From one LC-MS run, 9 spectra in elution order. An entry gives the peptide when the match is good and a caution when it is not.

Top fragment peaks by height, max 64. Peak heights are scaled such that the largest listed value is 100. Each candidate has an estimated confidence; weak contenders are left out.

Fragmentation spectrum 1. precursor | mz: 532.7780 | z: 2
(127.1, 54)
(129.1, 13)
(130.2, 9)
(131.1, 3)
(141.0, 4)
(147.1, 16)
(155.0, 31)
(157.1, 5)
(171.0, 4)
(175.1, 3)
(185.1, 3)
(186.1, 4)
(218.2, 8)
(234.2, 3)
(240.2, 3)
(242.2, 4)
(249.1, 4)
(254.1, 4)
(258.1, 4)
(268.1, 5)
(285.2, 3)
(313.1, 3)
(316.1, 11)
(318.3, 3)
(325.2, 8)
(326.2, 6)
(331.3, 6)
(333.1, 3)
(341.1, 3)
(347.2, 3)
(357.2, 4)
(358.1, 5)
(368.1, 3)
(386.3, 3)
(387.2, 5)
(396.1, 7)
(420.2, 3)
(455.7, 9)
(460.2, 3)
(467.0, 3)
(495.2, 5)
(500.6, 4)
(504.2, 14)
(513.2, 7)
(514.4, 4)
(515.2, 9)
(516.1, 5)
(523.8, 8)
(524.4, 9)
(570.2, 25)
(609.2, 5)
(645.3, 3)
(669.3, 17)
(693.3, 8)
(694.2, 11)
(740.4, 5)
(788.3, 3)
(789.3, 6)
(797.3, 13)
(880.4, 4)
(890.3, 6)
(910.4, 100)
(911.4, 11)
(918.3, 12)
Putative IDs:
- [Delta:H(2)C(2)]-QVAAELHDR (very likely)
Theoretical neutral mass: 1063.5411 Da; Intensity explained: 47%; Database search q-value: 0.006
Identified fragments: 127.1 = a1 | 155.0 = b1 | 157.1 = y1-H2O | 175.1 = y1 | 254.1 = b2 | 325.2 = b3 | 396.1 = b4 | 455.7 = y8^2+ | 523.8 = p-H2O^2+ | 669.3 = y5 | 740.4 = y6 | 890.3 = b8 | 910.4 = y8 | 911.4 = y8 isotope

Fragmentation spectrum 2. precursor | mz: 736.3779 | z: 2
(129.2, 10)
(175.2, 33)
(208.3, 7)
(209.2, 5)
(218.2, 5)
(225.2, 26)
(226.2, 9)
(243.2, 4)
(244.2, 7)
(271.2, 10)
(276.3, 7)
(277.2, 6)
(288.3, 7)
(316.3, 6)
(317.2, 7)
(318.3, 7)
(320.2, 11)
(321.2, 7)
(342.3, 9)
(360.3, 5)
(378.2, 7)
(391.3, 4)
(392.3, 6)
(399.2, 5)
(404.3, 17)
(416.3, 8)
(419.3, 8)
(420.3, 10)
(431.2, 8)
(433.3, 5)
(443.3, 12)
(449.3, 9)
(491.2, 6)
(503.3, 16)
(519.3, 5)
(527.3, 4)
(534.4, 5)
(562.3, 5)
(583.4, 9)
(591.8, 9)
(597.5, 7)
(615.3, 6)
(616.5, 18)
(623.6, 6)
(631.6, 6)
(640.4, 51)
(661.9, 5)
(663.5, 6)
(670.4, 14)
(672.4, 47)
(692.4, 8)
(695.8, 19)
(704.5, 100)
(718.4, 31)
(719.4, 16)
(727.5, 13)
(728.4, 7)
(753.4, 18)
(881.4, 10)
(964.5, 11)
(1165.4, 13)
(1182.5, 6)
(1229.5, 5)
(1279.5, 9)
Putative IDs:
- KPW[Dioxidation]M[Oxidation]QHLVQTR (very likely)
Formula: C64H102N20O18S; Theoretical neutral mass: 1470.7402 Da; Intensity explained: 34%; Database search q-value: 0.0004
Identified fragments: 175.2 = y1 | 208.3 = b2-H2O | 226.2 = b2 | 276.3 = y2 | 360.3 = b5^2+ | 404.3 = y3 | 416.3 = a3 | 503.3 = y4 | 616.5 = y5 | 640.4 = b10-H2O^2+ | 672.4 = y10^2+ | 719.4 = b5 | 727.5 = p-H2O^2+ | 753.4 = y6

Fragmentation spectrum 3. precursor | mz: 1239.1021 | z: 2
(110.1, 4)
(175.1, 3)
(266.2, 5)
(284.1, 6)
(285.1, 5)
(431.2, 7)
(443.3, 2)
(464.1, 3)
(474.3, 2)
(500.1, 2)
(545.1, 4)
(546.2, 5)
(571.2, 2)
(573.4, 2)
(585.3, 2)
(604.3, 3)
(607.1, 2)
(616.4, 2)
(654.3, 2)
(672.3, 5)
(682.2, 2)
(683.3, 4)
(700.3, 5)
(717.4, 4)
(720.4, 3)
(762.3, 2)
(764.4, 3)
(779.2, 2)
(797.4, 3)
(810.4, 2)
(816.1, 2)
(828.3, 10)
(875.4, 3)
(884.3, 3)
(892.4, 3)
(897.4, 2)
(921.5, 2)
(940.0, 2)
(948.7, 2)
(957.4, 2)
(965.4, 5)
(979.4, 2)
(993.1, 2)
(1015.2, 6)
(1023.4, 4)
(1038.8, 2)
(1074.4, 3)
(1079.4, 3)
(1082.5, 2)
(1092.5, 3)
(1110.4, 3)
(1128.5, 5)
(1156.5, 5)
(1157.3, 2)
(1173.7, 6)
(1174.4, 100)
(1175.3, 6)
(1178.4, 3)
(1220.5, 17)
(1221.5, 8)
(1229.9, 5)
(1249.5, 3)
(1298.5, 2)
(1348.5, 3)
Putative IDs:
- ATVGYAHQHNVAVIMSNHDFHK as its M+1 isotope (near certain)
Formula: C109H162N34O31S; Theoretical neutral mass: 2475.1866 Da; Intensity explained: 30%; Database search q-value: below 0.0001
Identified fragments: 110.1 = immonium H | 266.2 = y2-H2O | 284.1 = y2 | 431.2 = y3 | 474.3 = b5-H2O | 545.1 = b6-H2O | 546.2 = y4 | 672.3 = a7 | 682.2 = b7-H2O | 683.3 = y5 | 700.3 = b7 | 797.4 = y6 | 810.4 = b8-H2O | 828.3 = b8 | 884.3 = y7 | 965.4 = b9 | 993.1 = y17^2+ | 1074.4 = y18^2+ | 1079.4 = b10 | 1110.4 = y9-H2O | 1128.5 = y9 | 1178.4 = b11 | 1249.5 = b12 | 1348.5 = b13

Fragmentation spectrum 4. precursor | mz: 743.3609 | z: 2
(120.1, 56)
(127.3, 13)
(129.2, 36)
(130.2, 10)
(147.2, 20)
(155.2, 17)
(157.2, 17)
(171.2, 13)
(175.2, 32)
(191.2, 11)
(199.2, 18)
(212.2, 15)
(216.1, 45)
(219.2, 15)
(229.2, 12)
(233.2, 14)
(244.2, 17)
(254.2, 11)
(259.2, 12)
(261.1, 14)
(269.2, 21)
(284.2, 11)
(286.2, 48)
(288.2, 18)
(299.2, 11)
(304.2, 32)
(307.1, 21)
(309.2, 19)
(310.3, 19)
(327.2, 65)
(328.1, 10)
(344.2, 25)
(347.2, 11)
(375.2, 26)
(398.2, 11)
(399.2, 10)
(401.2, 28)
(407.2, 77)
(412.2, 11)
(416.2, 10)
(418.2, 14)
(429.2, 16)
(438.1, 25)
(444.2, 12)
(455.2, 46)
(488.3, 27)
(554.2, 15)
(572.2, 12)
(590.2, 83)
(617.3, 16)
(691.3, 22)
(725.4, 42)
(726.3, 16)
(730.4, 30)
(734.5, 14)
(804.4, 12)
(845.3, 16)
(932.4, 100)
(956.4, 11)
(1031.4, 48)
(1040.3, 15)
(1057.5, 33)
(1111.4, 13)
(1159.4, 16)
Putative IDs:
- [Delta:H(2)C(2)]-DGQQVSDLELAER (very likely)
Theoretical neutral mass: 1484.7107 Da; Intensity explained: 40%; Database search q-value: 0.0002
Identified fragments: 157.2 = y1-H2O | 171.2 = a2 | 175.2 = y1 | 199.2 = b2 | 286.2 = y2-H2O | 299.2 = a3 | 304.2 = y2 | 309.2 = b3-H2O | 327.2 = b3 | 375.2 = y3 | 438.1 = b4-NH3 | 455.2 = b4 | 488.3 = y4 | 554.2 = b5 | 617.3 = y5 | 730.4 = y6 | 734.5 = p-H2O^2+ | 845.3 = y7 | 932.4 = y8 | 1031.4 = y9

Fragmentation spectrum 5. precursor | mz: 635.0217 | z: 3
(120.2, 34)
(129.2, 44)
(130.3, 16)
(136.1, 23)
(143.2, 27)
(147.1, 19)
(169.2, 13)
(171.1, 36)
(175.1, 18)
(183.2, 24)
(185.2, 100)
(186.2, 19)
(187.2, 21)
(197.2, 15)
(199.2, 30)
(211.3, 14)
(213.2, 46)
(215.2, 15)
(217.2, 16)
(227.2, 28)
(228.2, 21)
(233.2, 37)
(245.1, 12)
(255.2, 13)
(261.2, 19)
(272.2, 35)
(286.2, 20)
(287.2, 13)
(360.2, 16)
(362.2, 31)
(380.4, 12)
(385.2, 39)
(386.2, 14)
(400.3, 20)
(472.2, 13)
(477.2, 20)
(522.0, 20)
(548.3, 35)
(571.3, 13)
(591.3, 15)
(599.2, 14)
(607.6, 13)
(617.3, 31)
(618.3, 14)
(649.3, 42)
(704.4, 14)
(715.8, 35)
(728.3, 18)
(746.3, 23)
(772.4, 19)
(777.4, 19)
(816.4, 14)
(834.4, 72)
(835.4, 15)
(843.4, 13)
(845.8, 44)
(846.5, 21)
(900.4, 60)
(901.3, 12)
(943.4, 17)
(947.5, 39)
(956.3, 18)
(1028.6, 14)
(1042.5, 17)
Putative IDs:
- LVFITDSVKPVINN[Deamidated]GGTK (near certain)
Formula: C86H143N21O27; Theoretical neutral mass: 1902.0462 Da; Intensity explained: 33%; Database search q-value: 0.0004
Identified fragments: 120.2 = immonium F | 129.2 = y1-H2O | 147.1 = y1 | 185.2 = a2 | 213.2 = b2 | 360.2 = b3 | 362.2 = y4 | 477.2 = y5 | 591.3 = y6 | 704.4 = y7 | 715.8 = y14^2+ | 772.4 = y15^2+ | 845.8 = y16^2+ | 900.4 = y9 | 901.3 = y9 isotope | 1028.6 = y10

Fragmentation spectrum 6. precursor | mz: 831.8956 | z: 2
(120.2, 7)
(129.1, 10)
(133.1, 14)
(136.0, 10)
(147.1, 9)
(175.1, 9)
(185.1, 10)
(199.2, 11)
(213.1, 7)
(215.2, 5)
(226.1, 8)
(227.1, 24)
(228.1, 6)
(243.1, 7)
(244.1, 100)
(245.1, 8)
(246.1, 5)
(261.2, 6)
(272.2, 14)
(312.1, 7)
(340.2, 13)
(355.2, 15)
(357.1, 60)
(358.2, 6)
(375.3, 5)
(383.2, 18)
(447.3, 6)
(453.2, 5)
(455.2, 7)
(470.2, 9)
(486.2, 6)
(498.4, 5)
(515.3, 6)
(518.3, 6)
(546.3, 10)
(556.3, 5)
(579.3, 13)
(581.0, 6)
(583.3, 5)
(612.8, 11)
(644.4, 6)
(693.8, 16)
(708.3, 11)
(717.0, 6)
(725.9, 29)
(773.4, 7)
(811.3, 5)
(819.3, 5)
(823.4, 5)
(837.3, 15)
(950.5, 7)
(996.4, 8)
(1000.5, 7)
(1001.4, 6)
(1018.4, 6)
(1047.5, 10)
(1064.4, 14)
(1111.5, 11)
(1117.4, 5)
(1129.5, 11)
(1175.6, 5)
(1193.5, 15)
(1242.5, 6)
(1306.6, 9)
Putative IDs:
- DQLLENLQ[Deamidated]EGM[Oxidation]EVK (near certain)
Formula: C69H115N17O28S; Theoretical neutral mass: 1661.7818 Da; Intensity explained: 49%; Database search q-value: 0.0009
Identified fragments: 129.1 = y1-H2O | 147.1 = y1 | 226.1 = b2-H2O | 227.1 = b2-NH3 | 244.1 = b2 | 246.1 = y2 | 340.2 = b3-NH3 | 357.1 = b3 | 375.3 = y3 | 453.2 = b4-NH3 | 470.2 = b4 | 579.3 = y5 | 708.3 = y6 | 819.3 = y7-H2O | 837.3 = y7 | 950.5 = y8 | 1047.5 = y9-NH3 | 1064.4 = y9 | 1175.6 = y10-H2O | 1193.5 = y10 | 1306.6 = y11

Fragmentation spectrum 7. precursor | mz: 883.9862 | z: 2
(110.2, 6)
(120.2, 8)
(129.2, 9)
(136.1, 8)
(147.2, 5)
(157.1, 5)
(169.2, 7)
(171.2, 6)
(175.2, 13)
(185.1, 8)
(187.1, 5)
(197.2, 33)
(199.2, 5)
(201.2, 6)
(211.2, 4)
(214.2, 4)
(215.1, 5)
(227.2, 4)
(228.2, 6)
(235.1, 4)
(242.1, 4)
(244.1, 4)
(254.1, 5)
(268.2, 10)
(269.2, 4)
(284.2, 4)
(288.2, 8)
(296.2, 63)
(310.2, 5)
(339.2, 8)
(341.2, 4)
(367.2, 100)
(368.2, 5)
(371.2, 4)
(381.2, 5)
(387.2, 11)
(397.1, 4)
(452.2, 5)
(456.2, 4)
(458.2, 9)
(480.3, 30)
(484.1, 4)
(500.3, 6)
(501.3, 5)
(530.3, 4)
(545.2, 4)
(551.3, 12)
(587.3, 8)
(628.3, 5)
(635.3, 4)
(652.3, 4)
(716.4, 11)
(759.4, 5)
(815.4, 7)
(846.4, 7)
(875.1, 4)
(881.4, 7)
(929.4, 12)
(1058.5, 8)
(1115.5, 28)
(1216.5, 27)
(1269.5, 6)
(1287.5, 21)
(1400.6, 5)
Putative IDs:
- [Delta:H(2)C(2)]-LGVALATGENVEEAVIR (very likely)
Theoretical neutral mass: 1765.9574 Da; Intensity explained: 70%; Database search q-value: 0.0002
Identified fragments: 157.1 = y1-H2O | 169.2 = a2 | 175.2 = y1 | 197.2 = b2 | 268.2 = a3 | 288.2 = y2 | 296.2 = b3 | 339.2 = a4 | 367.2 = b4 | 368.2 = b4 isotope | 387.2 = y3 | 452.2 = a5 | 458.2 = y4 | 480.3 = b5 | 551.3 = b6 | 587.3 = y5 | 652.3 = b7 | 716.4 = y6 | 815.4 = y7 | 875.1 = p-H2O^2+ | 929.4 = y8 | 1058.5 = y9 | 1115.5 = y10 | 1216.5 = y11 | 1287.5 = y12 | 1400.6 = y13

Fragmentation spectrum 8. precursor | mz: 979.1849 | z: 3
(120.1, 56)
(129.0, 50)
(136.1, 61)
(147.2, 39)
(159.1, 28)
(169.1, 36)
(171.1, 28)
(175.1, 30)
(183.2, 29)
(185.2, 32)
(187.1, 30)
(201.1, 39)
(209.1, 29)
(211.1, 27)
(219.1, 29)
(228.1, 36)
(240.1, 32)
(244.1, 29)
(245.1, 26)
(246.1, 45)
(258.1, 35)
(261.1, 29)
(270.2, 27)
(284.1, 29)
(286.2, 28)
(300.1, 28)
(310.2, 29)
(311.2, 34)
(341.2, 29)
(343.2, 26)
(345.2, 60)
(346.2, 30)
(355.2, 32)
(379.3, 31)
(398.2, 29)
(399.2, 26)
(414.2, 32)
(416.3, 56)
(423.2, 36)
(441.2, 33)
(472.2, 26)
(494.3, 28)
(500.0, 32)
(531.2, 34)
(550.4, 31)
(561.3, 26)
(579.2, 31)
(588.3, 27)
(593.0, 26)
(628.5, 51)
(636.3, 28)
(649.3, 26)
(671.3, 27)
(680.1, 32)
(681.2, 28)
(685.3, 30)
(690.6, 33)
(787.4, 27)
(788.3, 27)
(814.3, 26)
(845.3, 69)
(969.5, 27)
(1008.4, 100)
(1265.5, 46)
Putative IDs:
- FVGNDINALK[Formyl]GVLSTIGSIYGEQDAVVK (long shot)
- FVGNDINALKGVLS[Formyl]TIGSIYGEQDAVVK (long shot)
- FVGNDINALKGVLST[Formyl]IGSIYGEQDAVVK (long shot)
- [Formyl]-FVGNDINALKGVLSTIGSIYGEQDAVVK (long shot)
Positional isomers that this scan does not fully resolve.
Identified fragments under the best match: 120.1 = immonium F | 129.0 = y1-H2O | 136.1 = immonium Y | 147.2 = y1 | 219.1 = a2 | 228.1 = y2-H2O | 246.1 = y2 | 286.2 = b3-H2O | 345.2 = y3 | 398.2 = y4-H2O | 416.3 = y4 | 423.2 = y8^2+ | 531.2 = y5 | 561.3 = y10^2+ | 579.2 = b11^2+ | 685.3 = b13^2+ | 788.3 = y7 | 814.3 = b8-NH3 | 845.3 = y8 | 1008.4 = y9 | 1265.5 = y12

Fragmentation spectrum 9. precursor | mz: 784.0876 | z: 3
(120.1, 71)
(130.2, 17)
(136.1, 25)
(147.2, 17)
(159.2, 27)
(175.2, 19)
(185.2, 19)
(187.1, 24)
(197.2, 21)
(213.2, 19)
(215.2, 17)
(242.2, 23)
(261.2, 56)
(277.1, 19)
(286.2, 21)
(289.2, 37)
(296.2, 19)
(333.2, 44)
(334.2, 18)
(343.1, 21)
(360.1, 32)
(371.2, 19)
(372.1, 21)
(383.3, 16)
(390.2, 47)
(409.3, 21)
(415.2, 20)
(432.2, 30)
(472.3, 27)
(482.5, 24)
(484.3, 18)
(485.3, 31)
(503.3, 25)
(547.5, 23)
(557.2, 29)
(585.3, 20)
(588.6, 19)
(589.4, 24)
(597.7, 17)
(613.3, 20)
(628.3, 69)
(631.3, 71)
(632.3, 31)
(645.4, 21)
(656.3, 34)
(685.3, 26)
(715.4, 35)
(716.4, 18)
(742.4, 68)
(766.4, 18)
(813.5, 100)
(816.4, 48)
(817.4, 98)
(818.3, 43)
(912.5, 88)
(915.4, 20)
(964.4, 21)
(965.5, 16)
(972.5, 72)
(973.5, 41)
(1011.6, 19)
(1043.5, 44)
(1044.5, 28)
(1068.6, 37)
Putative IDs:
- [Delta:H(2)C(2)]-VYTLQWFETLAGVTSPVVWK (very likely)
Theoretical neutral mass: 2349.2409 Da; Intensity explained: 54%; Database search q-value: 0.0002
Identified fragments: 120.1 = immonium F | 136.1 = immonium Y | 147.2 = y1 | 159.2 = immonium W | 261.2 = a2 | 289.2 = b2 | 333.2 = y2 | 372.1 = b3-H2O | 390.2 = b3 | 415.2 = y3-NH3 | 432.2 = y3 | 503.3 = b4 | 613.3 = b5-H2O | 628.3 = y5 | 631.3 = b5 | 632.3 = b5 isotope | 645.4 = b10-H2O^2+ | 715.4 = y6 | 716.4 = y6 isotope | 816.4 = y7 | 817.4 = b6 | 818.3 = b6 isotope | 915.4 = y8 | 964.4 = b7 | 965.5 = b7 isotope | 972.5 = y9 | 973.5 = y9 isotope | 1043.5 = y10 | 1044.5 = y10 isotope

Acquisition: The sample derives from Salmonella phage SPN3US. Sample details: material: cells; medium: M9CA medium with glucose. Digestion enzyme: trypsin. The data come from Orbitrap Fusion Lumos. Fragments were measured at unit resolution, so match them within 0.5 m/z.